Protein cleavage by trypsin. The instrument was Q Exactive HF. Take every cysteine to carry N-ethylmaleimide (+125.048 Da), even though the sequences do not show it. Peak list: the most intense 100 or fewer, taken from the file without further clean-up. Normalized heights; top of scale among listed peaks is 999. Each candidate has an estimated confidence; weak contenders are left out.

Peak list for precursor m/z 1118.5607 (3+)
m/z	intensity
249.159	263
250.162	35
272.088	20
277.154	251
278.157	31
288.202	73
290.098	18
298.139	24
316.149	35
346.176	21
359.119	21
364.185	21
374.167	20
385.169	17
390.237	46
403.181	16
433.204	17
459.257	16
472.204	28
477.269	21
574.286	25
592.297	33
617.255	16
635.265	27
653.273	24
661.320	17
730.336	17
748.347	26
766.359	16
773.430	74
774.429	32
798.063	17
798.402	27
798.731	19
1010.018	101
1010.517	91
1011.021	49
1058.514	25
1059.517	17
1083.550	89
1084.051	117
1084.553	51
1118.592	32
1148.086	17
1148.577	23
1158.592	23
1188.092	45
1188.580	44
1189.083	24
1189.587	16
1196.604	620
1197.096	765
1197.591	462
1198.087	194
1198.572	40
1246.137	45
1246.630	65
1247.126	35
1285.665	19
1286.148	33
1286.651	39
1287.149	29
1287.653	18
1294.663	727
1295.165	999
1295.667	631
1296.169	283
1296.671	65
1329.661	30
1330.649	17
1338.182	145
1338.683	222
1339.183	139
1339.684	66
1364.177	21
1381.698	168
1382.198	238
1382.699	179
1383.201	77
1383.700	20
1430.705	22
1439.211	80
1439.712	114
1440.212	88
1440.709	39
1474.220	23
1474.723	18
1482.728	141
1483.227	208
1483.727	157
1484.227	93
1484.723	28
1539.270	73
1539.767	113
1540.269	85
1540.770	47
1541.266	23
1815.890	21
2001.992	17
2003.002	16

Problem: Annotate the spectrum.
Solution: a2 = 249.159, a2 iso1 = 250.162, int(SDS-H2O) = 272.088, b2 = 277.154, b2 iso1 = 278.157, y2 = 288.202, int(SDS) = 290.098, int(LSD-H2O) = 298.139, int(LSD) = 316.149, b3 = 390.237, int(LSDS) = 403.181, b4-H2O = 459.257, b4 = 477.269, b5-H2O = 574.286, b5 = 592.297, b6-H2O = 661.320, b7-H2O = 748.347, b7 = 766.359, y6 = 773.430, y6 iso1 = 774.429, y17++ = 1010.018, y17++ iso1 = 1010.517, y17++ iso2 = 1011.021, y18++ = 1083.550, y18++ iso1 = 1084.051, y18++ iso2 = 1084.553, y19++ = 1148.086, y9 = 1158.592, y20-NH3++ = 1188.092, y20++ = 1196.604, y20++ iso1 = 1197.096, y20++ iso2 = 1197.591, y20++ iso3 = 1198.087, y21++ = 1246.137, y21++ iso1 = 1246.630, y21++ iso2 = 1247.126, y22-H2O++ = 1285.665, y22-NH3++ = 1286.148, y22-NH3++ iso1 = 1286.651, y22-NH3++ iso2 = 1287.149, y22-NH3++ iso3 = 1287.653, y22++ = 1294.663, y22++ iso1 = 1295.165, y22++ iso2 = 1295.667, y22++ iso3 = 1296.169, y23-NH3++ = 1329.661, y23++ = 1338.182, y23++ iso1 = 1338.683, y23++ iso2 = 1339.183, y23++ iso3 = 1339.684, y24++ = 1381.698, y24++ iso1 = 1382.198, y24++ iso2 = 1382.699, y24++ iso3 = 1383.201, y25-NH3++ = 1430.705, y25++ = 1439.211, y25++ iso1 = 1439.712, y25++ iso2 = 1440.212, y25++ iso3 = 1440.709, y26++ = 1482.728, y26++ iso1 = 1483.227, y26++ iso2 = 1483.727, y26++ iso3 = 1484.227, y27++ = 1539.270, y27++ iso1 = 1539.767, y27++ iso2 = 1540.269, y27++ iso3 = 1540.770, y17-NH3 = 2001.992, y17-NH3 iso1 = 2003.002

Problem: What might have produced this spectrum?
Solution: YILSDSSPVPEFPVAYLTSENRDVWAELR 0.99

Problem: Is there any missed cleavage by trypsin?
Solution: 1 in total, after R22.